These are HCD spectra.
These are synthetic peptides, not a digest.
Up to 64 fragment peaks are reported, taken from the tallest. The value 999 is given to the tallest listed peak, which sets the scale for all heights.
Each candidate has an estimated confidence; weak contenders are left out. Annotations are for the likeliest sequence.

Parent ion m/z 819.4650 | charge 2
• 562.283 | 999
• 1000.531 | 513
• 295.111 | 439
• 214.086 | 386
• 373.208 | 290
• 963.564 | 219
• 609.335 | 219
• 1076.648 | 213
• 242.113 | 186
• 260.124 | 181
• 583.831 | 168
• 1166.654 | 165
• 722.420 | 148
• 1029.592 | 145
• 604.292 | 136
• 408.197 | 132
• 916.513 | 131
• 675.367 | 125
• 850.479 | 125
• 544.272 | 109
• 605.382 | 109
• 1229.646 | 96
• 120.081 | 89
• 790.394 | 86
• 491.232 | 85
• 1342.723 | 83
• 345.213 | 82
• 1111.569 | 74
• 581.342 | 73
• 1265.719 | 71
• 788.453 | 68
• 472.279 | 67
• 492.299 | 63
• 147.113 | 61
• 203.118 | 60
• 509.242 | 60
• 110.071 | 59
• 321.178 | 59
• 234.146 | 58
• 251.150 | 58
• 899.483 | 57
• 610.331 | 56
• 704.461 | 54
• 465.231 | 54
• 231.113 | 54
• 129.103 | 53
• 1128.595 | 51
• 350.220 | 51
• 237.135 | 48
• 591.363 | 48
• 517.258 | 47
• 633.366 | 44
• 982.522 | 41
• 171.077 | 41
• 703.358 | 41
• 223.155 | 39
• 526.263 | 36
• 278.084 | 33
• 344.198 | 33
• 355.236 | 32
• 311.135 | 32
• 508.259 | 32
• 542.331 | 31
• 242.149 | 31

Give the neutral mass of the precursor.
Using (m/z − 1.00728) × 2, the mass is 1636.915 Da.

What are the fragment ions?
147.113 y1+ +K | 234.146 y2+ +S | 321.178 y3+ +S | 465.231 y5+ +GS | 562.283 y6+ +P | 675.367 y7+ +I | 788.453 y8+ +L | 916.513 y9+ +Q | 1029.592 y10+ +I | 1166.654 y11+ +H | 583.831 y11++ | 1265.719 y12+ +V | 633.366 y12++ | 260.124 b3+ +STA | 373.208 b4+ +I | 472.279 b5+ +V | 609.335 b6+ +H | 722.420 b7+ +I | 850.479 b8+ +Q | 963.564 b9+ +L | 1076.648 b10+ +I | 129.103 y1-H2O+ | 544.272 y6-H2O+ | 899.483 y9-NH3+ | 171.077 b2-H2O+ | 242.113 b3-H2O+ | 345.213 a4+ | 581.342 a6+ | 223.155 internal HI-CO | 237.135 internal VH | 242.149 internal IQ | 251.150 internal HI | 350.220 internal IVH | 355.236 internal IQL | 110.071 Imm-H

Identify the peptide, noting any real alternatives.
STAIVHIQLIPGSSSK
Reliability: very strong
Also possible: none

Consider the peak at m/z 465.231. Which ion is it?
m/z 465.231 is y5+: the last 5 residues (GSSSK), charge 1+.